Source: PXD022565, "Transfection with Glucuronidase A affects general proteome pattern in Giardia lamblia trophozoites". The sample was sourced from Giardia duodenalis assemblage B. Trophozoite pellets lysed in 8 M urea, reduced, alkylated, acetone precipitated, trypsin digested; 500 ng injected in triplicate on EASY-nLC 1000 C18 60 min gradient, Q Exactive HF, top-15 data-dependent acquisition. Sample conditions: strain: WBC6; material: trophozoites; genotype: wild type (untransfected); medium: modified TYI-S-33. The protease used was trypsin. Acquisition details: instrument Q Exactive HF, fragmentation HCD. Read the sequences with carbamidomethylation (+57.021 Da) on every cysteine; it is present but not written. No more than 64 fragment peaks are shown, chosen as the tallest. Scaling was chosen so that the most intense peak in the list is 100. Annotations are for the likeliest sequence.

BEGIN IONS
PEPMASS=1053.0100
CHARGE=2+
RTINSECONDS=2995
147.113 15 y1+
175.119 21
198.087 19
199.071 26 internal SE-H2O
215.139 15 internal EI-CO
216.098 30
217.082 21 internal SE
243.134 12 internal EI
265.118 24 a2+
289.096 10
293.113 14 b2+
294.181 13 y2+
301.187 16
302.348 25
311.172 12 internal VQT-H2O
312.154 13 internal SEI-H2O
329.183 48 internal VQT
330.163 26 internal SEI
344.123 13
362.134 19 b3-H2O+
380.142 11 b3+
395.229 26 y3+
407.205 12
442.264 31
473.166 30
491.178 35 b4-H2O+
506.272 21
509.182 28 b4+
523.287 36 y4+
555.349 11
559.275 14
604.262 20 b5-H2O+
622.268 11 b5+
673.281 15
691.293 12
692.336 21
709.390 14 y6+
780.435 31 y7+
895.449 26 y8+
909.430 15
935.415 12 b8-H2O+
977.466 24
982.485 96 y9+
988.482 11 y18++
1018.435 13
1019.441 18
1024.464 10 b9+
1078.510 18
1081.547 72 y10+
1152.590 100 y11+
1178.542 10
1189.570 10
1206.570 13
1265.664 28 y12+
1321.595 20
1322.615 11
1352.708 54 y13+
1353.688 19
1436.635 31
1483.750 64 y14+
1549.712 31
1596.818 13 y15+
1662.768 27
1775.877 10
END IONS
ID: EYSEIMSLAVSDASVQTFK (confidence 99%)
Elemental formula: C92H145N21O33S
Monoisotopic mass: 2104.0034 Da
Intensity explained: 63%
Bond coverage: 17 of 18
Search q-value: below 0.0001
Stretches of unproven order: S14-V15